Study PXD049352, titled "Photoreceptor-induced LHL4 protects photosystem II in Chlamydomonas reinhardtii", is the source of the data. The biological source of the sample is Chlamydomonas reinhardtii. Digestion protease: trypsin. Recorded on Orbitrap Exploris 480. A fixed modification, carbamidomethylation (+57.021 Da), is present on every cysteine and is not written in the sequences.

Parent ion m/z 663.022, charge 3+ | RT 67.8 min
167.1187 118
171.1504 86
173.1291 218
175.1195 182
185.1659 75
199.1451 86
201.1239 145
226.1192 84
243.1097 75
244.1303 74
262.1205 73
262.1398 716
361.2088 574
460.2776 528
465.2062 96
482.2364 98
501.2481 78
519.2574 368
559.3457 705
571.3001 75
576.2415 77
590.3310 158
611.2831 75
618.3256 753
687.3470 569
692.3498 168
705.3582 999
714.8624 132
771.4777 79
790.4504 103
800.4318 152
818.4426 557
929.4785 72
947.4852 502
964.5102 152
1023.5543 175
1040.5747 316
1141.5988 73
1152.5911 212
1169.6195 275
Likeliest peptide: KGGFEVSIEKANGE[-18.0106]VVVDK
Match confidence: moderate, 65%
Neutral mass: 1986.044 Da
Explained peaks: 171.1504 = int(VV-CO); 173.1291 = int(SI-CO); 199.1451 = int(VV); 201.1239 = int(SI); 226.1192 = b3-NH3; 243.1097 = int(ANG); 244.1303 = y2-H2O; 262.1205 = int(GGF); 262.1398 = y2; 361.2088 = y3; 460.2776 = y4; 501.2481 = b5-H2O; 519.2574 = b5; 559.3457 = y5; 590.3310 = a6; 618.3256 = b6; 687.3470 = b7-H2O; 705.3582 = b7; 714.8624 = b14^2; 790.4504 = a8; 800.4318 = b8-H2O; 818.4426 = b8; 929.4785 = b9-H2O; 947.4852 = b9; 1023.5543 = y10-NH3; 1040.5747 = y10; 1152.5911 = y11-NH3; 1169.6195 = y11